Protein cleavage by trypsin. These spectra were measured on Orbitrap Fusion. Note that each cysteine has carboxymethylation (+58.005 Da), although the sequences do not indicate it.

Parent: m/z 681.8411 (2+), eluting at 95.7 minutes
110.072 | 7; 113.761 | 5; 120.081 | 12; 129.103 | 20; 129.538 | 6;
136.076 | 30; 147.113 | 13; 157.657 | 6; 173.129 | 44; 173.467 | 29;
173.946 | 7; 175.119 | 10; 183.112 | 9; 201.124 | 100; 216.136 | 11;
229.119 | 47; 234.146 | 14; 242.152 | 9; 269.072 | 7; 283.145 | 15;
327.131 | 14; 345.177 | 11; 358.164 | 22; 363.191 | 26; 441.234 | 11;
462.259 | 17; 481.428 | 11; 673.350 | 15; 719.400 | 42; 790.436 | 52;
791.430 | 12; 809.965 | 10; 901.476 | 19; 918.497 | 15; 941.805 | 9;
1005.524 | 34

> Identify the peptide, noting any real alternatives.
DLESQAGSLVESK
Match confidence: almost certain
Lower-ranked matches: none close

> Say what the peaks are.
a2 (201.124), y8 (790.436), b2 (229.119), y7 (719.400), y10 (1005.524), y3 (363.191), b3 (358.164), y1-18 (129.103), y9-17 (901.476), y4 (462.259), y9 (918.497), y2 (234.146), y1 (147.113), y2-18 (216.136), y3-18 (345.177)

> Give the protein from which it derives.
Rab11 family-interacting protein 1 (RAB11FIP1, Q6WKZ4), residues 751 to 763.

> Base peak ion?
mz=201.124; ion=a2; description=the first 2 residues (DL), charge 1+, minus CO

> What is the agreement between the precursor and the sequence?
With a calculated m/z of 681.8410, the error comes to +0.2 ppm.